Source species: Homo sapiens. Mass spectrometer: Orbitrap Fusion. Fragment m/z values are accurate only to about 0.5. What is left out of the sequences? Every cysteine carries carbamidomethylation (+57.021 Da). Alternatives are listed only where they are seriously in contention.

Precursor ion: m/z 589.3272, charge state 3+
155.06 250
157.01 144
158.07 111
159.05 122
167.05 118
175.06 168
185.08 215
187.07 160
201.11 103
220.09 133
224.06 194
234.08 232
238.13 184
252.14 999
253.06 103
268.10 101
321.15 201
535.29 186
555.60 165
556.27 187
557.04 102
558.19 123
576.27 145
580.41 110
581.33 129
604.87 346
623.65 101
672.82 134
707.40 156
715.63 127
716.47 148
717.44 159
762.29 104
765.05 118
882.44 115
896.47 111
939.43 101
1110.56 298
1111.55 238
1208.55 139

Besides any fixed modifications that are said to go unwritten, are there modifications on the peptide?
Yes, it has a heavy SILAC label on K1, a heavy SILAC label on K5, phosphorylation on S11 and a heavy SILAC label on K16.

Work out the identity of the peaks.
155.06 [y1+ +K[Label:13C(6)15N(2)]], 252.14 [y2+ +P], 535.29 [y5+ +PSV], 268.10 [y5++], 556.27 [y10++], 1208.55 [y11+ +P], 604.87 [y11++], 672.82 [y12++ +K[Label:13C(6)15N(2)]], 716.47 [y13++ +S], 765.05 [y14++ +P], 238.13 [b2+ +K[Label:13C(6)15N(2)]T], 558.19 [b5+ +PSK[Label:13C(6)15N(2)]], 234.08 [y2-H2O+], 717.44 [y7-H3PO4+], 1110.56 [y11-H3PO4+], 707.40 [y13-H2O++], 220.09 [b2-H2O+]

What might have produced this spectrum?
K[Label:13C(6)15N(2)]TPSK[Label:13C(6)15N(2)]PPAQLS[Phospho]PSVPK[Label:13C(6)15N(2)]
Match probability: 0.90
Close rivals: K[Label:13C(6)15N(2)]TPSK[Label:13C(6)15N(2)]PPAQLSPS[Phospho]VPK[Label:13C(6)15N(2)], probability 0.05
Localization is not certain.

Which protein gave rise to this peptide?
DNA repair protein XRCC1 (XRCC1, P18887), residues 256 to 271.